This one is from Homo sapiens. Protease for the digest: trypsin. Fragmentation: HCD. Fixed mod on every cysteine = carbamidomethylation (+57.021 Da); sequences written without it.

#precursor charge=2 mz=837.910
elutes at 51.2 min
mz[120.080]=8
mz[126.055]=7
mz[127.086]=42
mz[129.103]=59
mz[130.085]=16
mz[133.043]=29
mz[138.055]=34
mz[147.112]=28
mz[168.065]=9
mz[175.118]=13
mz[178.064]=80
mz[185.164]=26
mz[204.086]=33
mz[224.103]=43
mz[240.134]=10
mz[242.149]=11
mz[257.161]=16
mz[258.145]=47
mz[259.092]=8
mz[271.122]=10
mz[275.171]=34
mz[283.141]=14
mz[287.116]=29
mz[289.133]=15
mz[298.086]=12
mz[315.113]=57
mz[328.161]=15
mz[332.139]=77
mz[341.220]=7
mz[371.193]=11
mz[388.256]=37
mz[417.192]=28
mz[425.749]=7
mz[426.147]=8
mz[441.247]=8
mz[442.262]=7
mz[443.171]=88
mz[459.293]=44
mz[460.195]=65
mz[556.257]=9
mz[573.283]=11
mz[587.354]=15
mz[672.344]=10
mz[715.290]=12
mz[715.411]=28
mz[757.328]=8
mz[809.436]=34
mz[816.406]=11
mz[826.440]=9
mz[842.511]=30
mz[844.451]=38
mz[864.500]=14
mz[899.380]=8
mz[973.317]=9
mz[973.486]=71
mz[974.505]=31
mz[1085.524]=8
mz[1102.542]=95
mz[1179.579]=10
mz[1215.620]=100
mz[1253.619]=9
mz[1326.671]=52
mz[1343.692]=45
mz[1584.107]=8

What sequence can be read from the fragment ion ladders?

The precursor is at m/z 837.910, its charge is 2+, and its neutral mass is 1673.805 Da.

y series read C-terminus first; origin at water plus a proton (19.018):
y1 147.112: +128.094 = K
y2 275.171: +128.059 = Q
y3 388.256: +113.085 = L/I
y4 459.293: +71.037 = A
y5 587.354: +128.061 = Q
y6 715.411: +128.057 = Q
y7 844.451: +129.040 = E
y8 973.486: +129.035 = E
y9 1102.542: +129.056 = E
y10 1215.620: +113.078 = L/I
y11 1343.692: +128.072 = Q
The last y ion falls 331.12 short of MH+, which corresponds to a gap that this step does not resolve

b ladder from the N-terminus, baseline proton = 1.007:
b(n) 332.139: +331.132 = a gap that this step does not resolve
b(n) 460.195: +128.056 = Q
b(n) 573.283: +113.088 = L/I

Sequence with mass gaps: <331.132>QLEEEQQALQK. L is written for L/I.

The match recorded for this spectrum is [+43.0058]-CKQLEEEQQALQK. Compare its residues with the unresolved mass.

[+43.0058]-C[+57.0215]K accounts for the 331.132 gap (calc. 331.131).
The peptide's calculated mass is 1673.804 Da.

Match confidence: firm, 99%
Labelled peaks: {"129.103": "y1-18", "130.085": "y1-17", "133.043": "immonium C(cam)", "147.112": "y1", "242.149": "QL internal", "257.161": "y2-18", "258.145": "y2-17", "259.092": "EE internal", "275.171": "y2", "315.113": "b2-17", "328.161": "QQA internal", "332.139": "b2", "371.193": "QLE internal", "388.256": "y3", "441.247": "QQAL internal", "442.262": "y4-17", "443.171": "b3-17", "459.293": "y4", "460.195": "b3", "556.257": "b4-17", "573.283": "b4", "587.354": "y5", "672.344": "y11(2+)", "715.411": "y6", "826.440": "y7-18", "844.451": "y7", "973.486": "y8", "1085.524": "y9-17", "1102.542": "y9", "1215.620": "y10", "1326.671": "y11-17", "1343.692": "y11"}